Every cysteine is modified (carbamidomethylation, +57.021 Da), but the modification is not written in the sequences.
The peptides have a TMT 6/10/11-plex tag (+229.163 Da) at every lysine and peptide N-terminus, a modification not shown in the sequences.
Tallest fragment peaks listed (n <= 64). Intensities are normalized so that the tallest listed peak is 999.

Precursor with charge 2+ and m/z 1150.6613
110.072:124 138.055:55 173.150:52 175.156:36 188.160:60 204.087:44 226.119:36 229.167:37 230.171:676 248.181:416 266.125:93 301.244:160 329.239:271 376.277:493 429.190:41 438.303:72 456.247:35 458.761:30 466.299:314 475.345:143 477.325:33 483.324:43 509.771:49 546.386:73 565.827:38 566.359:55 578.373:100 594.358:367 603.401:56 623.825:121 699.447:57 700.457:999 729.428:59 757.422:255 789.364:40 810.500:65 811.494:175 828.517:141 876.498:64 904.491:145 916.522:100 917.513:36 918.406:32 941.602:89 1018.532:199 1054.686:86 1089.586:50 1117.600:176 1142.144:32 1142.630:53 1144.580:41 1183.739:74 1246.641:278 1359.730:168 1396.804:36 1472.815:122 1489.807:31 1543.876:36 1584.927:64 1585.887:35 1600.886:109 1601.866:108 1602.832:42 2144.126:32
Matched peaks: 376.277 y1 | 475.345 y2 | 546.386 y3 | 603.401 y4 | 700.457 y5 | 828.517 y6 | 941.602 y7 | 1054.686 y8 | 1183.739 y9 | 329.239 b1 | 466.299 b2 | 594.358 b3 | 757.422 b4 | 904.491 b5 | 1018.532 b6 | 1117.600 b7 | 1246.641 b8 | 623.825 b8++ | 1359.730 b9 | 1472.815 b10 | 1600.886 b11 | 811.494 y6-NH3 | 301.244 a1 | 438.303 a2 | 566.359 a3 | 729.428 a4 | 876.498 a5 | 1142.144 parent-NH3++ | 226.119 internal QP | 266.125 internal HQ | 429.190 internal HQY | 456.247 internal NVEL | 110.072 imm(H) | 230.171 whole tag
Suggested sequence: VHQYFNVELIQPGAVK [high, 99%]
Modifications: only the fixed ones | Elemental formula: C102[13C]8H172N24[15N]2O27 | Precursor error: -0.6 ppm | Matched intensity: 77% | Protein match: Complement C3 (C3, P01024) | Position in protein: 1463-1478 | Taxon: Homo sapiens | Precursor neutral mass: 2299.308 Da | Stretches of unproven order: none

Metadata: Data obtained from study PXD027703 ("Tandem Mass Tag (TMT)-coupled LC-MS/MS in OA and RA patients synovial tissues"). In terms of species, the sample is from Homo sapiens. Conditions of this sample: run type: fraction series; material: synovial tissue; mixed groups: rheumatoid arthritis pools and osteoarthritis pools; extract: high pH reversed-phase peptide fraction. For digestion, trypsin was used. Which instrument and fragmentation? Q Exactive and HCD.